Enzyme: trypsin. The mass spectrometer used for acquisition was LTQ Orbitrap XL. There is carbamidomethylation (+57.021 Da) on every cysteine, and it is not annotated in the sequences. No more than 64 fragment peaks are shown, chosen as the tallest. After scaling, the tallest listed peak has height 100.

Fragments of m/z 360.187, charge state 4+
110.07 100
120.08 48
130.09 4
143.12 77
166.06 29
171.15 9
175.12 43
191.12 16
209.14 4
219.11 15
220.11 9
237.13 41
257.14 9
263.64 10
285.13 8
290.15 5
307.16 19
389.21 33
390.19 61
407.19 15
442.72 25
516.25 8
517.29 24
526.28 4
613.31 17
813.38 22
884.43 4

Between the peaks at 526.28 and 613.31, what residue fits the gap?
The gap amounts to 87.03; the matching residue is serine (S) at residue mass 87.03.

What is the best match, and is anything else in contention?
AVVHFAAESHVDR (very high)

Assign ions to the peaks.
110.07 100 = immonium H
120.08 48 = immonium F
130.09 4 = unassigned
143.12 77 = a(2)
166.06 29 = unassigned
171.15 9 = unassigned
175.12 43 = y(1)
191.12 16 = internal FA-28
209.14 4 = internal VH-28
219.11 15 = internal FA
220.11 9 = unassigned
237.13 41 = internal VH
257.14 9 = internal HF-28
263.64 10 = y(4)^2
285.13 8 = internal HF
290.15 5 = y(2)
307.16 19 = y(5)^2
389.21 33 = y(3)
390.19 61 = y(10)^3
407.19 15 = y(7)^2
442.72 25 = y(8)^2
516.25 8 = y(9)^2
517.29 24 = unassigned
526.28 4 = y(4)
613.31 17 = y(5)
813.38 22 = y(7)
884.43 4 = y(8)

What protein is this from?
dTDP-glucose 4,6-dehydratase (rffG, Q88LZ1), residues 75 to 87.

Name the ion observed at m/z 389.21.
m/z 389.21 is due to y(3), that is, the last 3 residues (VDR), charge 1+.

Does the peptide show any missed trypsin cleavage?
Missed sites: 0.